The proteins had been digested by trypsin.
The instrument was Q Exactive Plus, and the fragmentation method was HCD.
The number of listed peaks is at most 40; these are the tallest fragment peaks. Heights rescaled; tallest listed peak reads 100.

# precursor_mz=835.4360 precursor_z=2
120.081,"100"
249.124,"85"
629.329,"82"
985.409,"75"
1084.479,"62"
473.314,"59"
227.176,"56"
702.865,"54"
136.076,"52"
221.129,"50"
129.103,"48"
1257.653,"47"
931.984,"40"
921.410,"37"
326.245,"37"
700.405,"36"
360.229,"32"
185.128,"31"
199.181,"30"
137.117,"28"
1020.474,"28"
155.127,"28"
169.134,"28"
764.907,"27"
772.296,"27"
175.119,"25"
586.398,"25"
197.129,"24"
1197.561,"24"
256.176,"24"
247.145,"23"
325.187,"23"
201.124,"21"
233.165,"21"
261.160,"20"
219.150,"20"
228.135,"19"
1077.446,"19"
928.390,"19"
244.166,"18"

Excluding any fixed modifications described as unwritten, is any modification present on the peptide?
Yes: oxidation on M11 and oxidation on M14.

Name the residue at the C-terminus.
R = arginine.

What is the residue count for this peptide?
The peptide has 15 residues.

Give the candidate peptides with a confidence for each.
{"LIVFIVGGVSM(ox)SEM(ox)R": 0.99}

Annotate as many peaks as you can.
120.08 = imm(F) | 175.12 = y1 | 199.18 = a2 | 227.18 = b2 | 326.25 = b3 | 360.23 = internal IVF | 473.31 = b4 | 586.40 = b5 | 772.30 = y6 | 921.41 = y9-CH4SO | 928.39 = y8 | 985.41 = y9 | 1020.47 = y10-CH4SO | 1084.48 = y10 | 1197.56 = y11

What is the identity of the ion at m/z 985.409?
The annotation at m/z 985.409 is y9, which stands for the last 9 residues (GGVSMSEMR), charge 1+.

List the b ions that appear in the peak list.
b2, b3, b4 and b5.

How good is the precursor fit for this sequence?
Compared with the calculated m/z (835.4362), the error amounts to -0.3 ppm.

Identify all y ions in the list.
y1, y6, y8, y9, y10 and y11.